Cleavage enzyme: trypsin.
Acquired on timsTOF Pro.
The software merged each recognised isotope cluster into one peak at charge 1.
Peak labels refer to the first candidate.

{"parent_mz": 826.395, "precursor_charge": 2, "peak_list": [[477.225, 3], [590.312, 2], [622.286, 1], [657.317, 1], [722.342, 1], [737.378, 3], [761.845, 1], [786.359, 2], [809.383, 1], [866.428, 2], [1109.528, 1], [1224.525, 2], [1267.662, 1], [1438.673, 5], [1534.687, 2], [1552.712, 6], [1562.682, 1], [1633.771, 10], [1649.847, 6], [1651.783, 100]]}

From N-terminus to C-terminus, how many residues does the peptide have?
Peptide length = 13 residues.

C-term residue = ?
That is lysine (K).

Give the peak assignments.
y4	477.225
y5 +L	590.312
y6 +F	737.378
y7 +E	866.428
y9 +NE	1109.528
y10 +D	1224.525
y11 +K(hib)	1438.673
y12 +N	1552.712
b5	657.317
b6 +E	786.359
y12-H2O	1534.687
precursor	1651.783

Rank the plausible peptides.
VNK(hib)DNEEFLESNK
Match probability: 90%